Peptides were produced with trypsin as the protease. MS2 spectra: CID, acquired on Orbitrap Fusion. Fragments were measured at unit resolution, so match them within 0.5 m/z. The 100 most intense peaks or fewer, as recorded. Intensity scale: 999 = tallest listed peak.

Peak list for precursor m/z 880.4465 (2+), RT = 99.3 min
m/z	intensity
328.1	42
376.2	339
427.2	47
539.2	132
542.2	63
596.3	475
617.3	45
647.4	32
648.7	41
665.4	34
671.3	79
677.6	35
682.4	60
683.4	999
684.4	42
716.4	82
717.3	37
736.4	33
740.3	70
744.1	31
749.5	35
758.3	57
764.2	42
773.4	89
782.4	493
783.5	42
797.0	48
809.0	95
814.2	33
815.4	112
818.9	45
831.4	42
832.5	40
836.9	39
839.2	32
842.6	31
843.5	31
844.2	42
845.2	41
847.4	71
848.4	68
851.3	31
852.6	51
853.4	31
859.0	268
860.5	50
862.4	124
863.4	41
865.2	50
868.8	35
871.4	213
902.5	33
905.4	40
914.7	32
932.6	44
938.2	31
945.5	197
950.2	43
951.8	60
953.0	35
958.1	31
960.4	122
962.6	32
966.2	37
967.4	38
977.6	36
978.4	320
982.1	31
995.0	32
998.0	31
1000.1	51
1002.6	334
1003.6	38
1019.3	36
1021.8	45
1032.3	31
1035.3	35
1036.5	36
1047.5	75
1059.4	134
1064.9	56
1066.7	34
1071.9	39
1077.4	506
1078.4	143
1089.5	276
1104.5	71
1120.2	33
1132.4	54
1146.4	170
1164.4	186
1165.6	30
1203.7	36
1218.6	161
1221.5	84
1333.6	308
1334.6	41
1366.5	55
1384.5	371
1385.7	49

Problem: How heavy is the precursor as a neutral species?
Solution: Taking the proton mass 1.00728 off the m/z and then multiplying by 2 gives 1758.878 Da.

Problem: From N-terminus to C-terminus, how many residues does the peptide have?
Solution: 14 residues in total.

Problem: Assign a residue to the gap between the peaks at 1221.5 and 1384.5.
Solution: Measured gap 163.0 versus residue mass 163.1: a match to tyrosine (Y).

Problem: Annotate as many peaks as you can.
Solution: 376.2 = y1+ +K[TMT6plex], 539.2 = y2+ +Y, 596.3 = y3+ +G, 683.4 = y4+ +S, 782.4 = y5+ +V, 945.5 = y6+ +Y, 1002.6 = y7+ +G, 1089.5 = y8+ +S, 1218.6 = y9+ +E, 1333.6 = y10+ +D, 773.4 = y12++ +LV, 328.1 = b3+ +VDL, 427.2 = b4+ +V, 542.2 = b5+ +D, 671.3 = b6+ +E, 758.3 = b7+ +S, 815.4 = b8+ +G, 978.4 = b9+ +Y, 1077.4 = b10+ +V, 1164.4 = b11+ +S, 1221.5 = b12+ +G, 1384.5 = b13+ +Y, 740.3 = b7-H2O+, 960.4 = b9-H2O+, 1059.4 = b10-H2O+, 1146.4 = b11-H2O+, 1366.5 = b13-H2O+, 871.4 = precursor-H2O++, 684.4 = y4+ M+1, 783.5 = y5+ M+1, 1003.6 = y7+ M+1, 1078.4 = b10+ M+1, 1165.6 = b11+ M+1, 1334.6 = y10+ M+1, 1385.7 = b13+ M+1

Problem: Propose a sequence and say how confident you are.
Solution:
* VDLVDESGYVSGYK[TMT6plex]	0.99

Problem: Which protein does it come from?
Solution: Tubulin polymerization-promoting protein (TPPP, O94811), residues 193 to 206.

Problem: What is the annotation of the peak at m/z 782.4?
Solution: m/z 782.4 corresponds to y5+, i.e. the last 5 residues (VSGYK), charge 1+.

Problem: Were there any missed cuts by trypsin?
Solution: No missed sites.